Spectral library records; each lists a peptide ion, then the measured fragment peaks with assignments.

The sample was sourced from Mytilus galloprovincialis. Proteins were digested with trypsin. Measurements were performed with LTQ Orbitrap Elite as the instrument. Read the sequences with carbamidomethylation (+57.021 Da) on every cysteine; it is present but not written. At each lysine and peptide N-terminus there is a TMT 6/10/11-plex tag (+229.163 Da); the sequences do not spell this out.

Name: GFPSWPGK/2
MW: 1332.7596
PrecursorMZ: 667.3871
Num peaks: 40
110.071 10
120.081 9 immonium F
136.076 4
159.091 17 immonium W
188.159 4
230.170 49 tag ion
248.181 10
253.242 69
255.248 5
257.254 82
259.197 5 a1
259.262 9
259.274 97
287.191 27 b1
373.223 5
376.232 5
376.275 15 y1
406.265 40 a2
433.300 5 y2
434.259 28 b2
529.347 3
530.349 100 y3
590.350 5 a4
618.343 22 b4
716.426 15 y4
776.429 43 a5
803.461 7 y5
804.419 23 b5
900.513 38 y6
962.368 3
986.742 3
1021.093 4
1047.579 6 y7
1060.166 3
1086.228 3
1118.530 3
1175.637 6
1176.639 33
1178.647 18
1335.994 4
Estimated probability: 99%